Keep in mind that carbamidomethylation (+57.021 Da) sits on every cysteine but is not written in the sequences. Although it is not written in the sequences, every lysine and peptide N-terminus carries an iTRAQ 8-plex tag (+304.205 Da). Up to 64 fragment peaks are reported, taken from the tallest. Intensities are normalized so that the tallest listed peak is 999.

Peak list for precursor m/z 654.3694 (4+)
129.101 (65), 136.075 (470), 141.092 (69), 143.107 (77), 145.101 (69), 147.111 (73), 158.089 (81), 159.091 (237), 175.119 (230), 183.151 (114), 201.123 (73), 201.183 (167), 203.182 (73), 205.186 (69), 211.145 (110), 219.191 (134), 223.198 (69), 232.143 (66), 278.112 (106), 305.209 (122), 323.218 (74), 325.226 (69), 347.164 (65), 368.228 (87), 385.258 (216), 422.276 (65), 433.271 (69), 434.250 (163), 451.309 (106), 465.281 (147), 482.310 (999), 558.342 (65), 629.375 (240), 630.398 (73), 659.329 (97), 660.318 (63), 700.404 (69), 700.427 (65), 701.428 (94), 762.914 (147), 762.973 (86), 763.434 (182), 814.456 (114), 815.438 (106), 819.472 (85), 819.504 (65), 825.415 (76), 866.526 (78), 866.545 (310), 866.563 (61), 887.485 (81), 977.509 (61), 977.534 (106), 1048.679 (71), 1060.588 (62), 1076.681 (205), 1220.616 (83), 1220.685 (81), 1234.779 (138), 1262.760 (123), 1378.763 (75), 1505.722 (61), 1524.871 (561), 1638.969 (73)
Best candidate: EKPLWFDIYNAFPPLR
Probability: 99%
Modified residues: only the fixed ones
Elemental formula: C113[13C]14H188N28[15N]2O29
Mass error: -3.2 ppm
Bond coverage: 12 of 15
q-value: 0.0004
Source protein: Small ribosomal subunit protein mS23 (MRPS23, A0ABI7ZQP7)
Protein positions: 83-98
Species: Felis catus
Peak identities: 482.31 = y4; 1524.87 = b7; 136.08 = imm(Y); 629.38 = y5; 159.09 = imm(W); 175.12 = y1; 385.26 = y3; 1076.68 = b4; 434.25 = b1; 465.28 = y4-NH3; 1234.78 = a5; 1262.76 = b5; 814.46 = y7; 211.15 = PL internal; 278.11 = YN internal; 368.23 = y3-NH3; 819.47 = b8 2+; 1220.69 = b15 2+; 700.40 = y6; 866.56 = b2; 977.51 = y8

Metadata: This sample is of Felis catus origin. The sample: time: 7 days post-infection. The sample was digested using trypsin. Which instrument? TripleTOF 5600.